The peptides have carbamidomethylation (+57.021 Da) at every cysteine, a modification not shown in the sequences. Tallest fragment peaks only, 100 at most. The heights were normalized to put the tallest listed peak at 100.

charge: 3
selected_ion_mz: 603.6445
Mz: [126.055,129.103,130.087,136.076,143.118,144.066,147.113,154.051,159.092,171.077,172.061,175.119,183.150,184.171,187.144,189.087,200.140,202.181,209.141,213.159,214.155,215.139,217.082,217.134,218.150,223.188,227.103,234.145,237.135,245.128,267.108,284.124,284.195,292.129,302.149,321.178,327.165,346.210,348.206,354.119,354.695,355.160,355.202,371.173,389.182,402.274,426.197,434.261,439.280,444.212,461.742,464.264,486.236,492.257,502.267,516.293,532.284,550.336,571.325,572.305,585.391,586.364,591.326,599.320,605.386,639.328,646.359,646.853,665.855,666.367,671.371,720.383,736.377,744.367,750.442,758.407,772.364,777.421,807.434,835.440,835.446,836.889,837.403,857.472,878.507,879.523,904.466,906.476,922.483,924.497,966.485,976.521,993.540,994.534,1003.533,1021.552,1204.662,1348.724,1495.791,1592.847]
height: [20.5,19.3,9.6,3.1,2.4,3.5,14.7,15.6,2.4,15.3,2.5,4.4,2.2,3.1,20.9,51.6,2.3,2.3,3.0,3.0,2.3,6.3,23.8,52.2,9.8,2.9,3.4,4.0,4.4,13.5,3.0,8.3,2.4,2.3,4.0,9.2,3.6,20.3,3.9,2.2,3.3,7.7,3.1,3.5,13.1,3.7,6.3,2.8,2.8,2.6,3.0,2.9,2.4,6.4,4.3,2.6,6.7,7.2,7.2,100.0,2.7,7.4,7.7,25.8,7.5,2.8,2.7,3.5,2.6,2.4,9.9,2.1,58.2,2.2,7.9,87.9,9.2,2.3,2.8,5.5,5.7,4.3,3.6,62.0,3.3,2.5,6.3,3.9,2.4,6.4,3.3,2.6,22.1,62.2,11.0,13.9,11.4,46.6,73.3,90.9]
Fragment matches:
y1 +K: 147.113
y2 +A: 218.150
y4 +GA: 346.210
y6 +PE: 572.305
y7 +V: 671.371
y8 +S: 758.407
y9 +V: 857.472
y10 +H: 994.534
y12 +PL: 1204.662
y13^2 +S: 646.359
y14 +G: 1348.724
y15 +F: 1495.791
y16 +P: 1592.847
b2 +SE: 217.082
y1-H2O: 129.103
y1-NH3: 130.087
y2-H2O: 200.140
y10-H2O: 976.521
y14-H2O^2: 665.855
a2: 189.087
int. HV-CO: 209.141
int. PF-CO: 217.134
int. EP: 227.103
int. HV: 237.135
int. PF: 245.128
int. PEG: 284.124
int. FGS: 292.129
int. PFG: 302.149
int. PLH: 348.206
int. PEGA: 355.160
int. PFGS: 389.182
int. PEGAA: 426.197
int. PFGSP: 486.236
int. PFGSPL: 599.320
Best candidate: SEPFGSPLHVSVPEGAAK
Confidence in the match: secure
Calculated monoisotopic mass: 1807.9105 Da
Mass error: +0.7 ppm
Share of listed intensity explained: 67%
Cleavages seen: 13 of 17
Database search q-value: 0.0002
Protein: Leukotriene A(4) hydrolase (BJF96_g2708, A0A2J8CB68)

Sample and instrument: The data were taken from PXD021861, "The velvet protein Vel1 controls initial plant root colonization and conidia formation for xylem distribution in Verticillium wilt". Source species: Verticillium dahliae JR2. The sample: strain: JR2; material: mycelium; medium: potato dextrose medium; time: 72 h growth; extract: GFP-Trap affinity pull-down. Protein cleavage by trypsin. MS/MS acquired on Q Exactive HF. Note that fragments of known charge are reported as if singly charged.